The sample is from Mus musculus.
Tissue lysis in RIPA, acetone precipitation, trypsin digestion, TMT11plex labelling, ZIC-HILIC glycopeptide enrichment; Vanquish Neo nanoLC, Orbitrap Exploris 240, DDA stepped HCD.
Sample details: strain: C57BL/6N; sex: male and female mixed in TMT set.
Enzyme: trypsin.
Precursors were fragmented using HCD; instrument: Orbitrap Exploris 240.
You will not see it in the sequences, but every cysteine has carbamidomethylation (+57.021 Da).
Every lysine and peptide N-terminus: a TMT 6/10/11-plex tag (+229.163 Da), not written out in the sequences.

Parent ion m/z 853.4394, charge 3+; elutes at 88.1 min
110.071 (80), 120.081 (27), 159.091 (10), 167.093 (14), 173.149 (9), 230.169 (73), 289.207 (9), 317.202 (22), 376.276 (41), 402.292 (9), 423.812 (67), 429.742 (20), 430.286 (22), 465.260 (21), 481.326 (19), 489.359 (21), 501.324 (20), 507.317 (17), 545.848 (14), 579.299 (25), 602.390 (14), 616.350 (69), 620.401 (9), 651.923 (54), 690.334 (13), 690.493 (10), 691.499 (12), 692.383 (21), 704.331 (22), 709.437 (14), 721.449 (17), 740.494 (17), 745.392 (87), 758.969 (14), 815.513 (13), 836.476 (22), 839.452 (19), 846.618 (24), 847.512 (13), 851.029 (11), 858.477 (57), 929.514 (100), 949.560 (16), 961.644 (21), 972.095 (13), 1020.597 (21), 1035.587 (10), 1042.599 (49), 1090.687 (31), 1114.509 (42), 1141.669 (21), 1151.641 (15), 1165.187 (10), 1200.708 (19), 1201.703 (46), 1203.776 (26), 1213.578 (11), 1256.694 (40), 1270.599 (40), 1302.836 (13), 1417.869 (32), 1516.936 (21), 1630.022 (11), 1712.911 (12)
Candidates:
1. SFDIFCDVGHMALDTLMK - 90%
Modified residues: only the fixed ones
Elemental formula: C108[13C]8H182N24[15N]2O32S3
Calculated monoisotopic mass: 2557.2785 Da
Explained intensity: 33%
Bond coverage: 15 of 17
Precursor neutral mass: 2557.296 Da
Ions assigned: 110.071 H immonium, 120.081 F immonium, 230.169 cleaved tag, 289.207 a1, 317.202 b1, 376.276 y1, 507.317 y2, 579.299 b3, 602.390 y3-H2O, 620.401 y3, 692.383 b4, 704.331 b10^2, 721.449 y4, 836.476 y5, 839.452 b5, 949.560 y6, 1020.597 y7, 1114.509 b7, 1151.641 y8, 1213.578 b8, 1270.599 b9
Likely co-fragmented peptide: SLADELALVDVLEDKLK [z=3] - 430.286 b2, 489.359 y2, 501.324 b3, 616.350 b4, 745.392 b5, 846.618 y3, 858.477 b6, 929.514 b7, 961.644 y4, 1042.599 b8, 1090.687 y5, 1141.669 b9, 1203.776 y6, 1256.694 b10, 1302.836 y7, 1417.869 y8, 1516.936 y9, 1630.022 y10, 1712.911 b14